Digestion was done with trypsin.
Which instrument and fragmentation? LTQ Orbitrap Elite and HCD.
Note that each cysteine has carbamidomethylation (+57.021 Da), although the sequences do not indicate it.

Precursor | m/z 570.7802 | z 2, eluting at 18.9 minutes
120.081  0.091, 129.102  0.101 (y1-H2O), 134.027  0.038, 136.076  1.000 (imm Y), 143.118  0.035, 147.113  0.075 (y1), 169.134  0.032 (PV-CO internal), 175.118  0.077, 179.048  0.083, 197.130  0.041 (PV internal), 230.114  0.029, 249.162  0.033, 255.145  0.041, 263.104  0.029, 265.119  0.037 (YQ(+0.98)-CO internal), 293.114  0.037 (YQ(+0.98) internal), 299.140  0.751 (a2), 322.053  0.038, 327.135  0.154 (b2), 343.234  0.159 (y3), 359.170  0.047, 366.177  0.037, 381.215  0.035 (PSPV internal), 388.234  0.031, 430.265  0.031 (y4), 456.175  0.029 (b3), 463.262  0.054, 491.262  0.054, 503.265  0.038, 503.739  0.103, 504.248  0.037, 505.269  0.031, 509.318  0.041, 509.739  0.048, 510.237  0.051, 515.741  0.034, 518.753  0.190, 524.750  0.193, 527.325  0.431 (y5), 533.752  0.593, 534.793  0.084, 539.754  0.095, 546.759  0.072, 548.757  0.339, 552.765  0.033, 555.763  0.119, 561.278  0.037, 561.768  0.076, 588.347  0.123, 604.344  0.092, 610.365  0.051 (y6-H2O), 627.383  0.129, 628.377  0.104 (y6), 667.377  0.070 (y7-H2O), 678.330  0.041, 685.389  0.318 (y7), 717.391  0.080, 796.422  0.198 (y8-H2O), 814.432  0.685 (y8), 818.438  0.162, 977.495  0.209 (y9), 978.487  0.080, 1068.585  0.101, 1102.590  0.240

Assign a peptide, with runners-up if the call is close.
YYQ(+0.98)GTPSPVK [0.99]

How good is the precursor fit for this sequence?
m/z calculated: 570.7822. Resulting error: -3.5 ppm.

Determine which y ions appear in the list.
y1, y3, y4, y5, y6, y7, y8 and y9.